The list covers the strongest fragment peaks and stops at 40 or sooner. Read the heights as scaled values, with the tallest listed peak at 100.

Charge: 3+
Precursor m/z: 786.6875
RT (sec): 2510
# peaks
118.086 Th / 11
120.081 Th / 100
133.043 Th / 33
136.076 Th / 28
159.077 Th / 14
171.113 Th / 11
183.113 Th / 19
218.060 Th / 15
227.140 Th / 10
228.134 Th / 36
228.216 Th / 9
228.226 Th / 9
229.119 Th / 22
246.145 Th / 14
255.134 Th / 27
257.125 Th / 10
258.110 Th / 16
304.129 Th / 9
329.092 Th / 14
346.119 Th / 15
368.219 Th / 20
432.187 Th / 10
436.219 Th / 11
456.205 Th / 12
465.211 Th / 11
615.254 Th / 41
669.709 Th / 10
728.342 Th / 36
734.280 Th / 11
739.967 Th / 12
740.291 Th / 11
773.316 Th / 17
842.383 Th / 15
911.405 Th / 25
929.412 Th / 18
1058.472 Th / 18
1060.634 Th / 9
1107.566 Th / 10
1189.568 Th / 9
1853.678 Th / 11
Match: (cam)-TPC(cam)AQLNSFLQEYGTQGC(cam)QV (low)
Ion assignments: 118.086 y1+ | 246.145 y2+ | 159.077 b1+ | 615.254 b5+ | 728.342 b6+ | 842.383 b7+ | 929.412 b8+ | 1189.568 b10+ | 229.119 y2-NH3+ | 911.405 b8-H2O+ | 1058.472 b9-H2O+ | 228.134 a2+ | 218.060 int GC(cam) | 258.110 int QE | 346.119 int QGC(cam) | 120.081 imm(F) | 133.043 imm(C(cam)) | 136.076 imm(Y)

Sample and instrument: The sample was digested using trypsin. The data come from Q Exactive.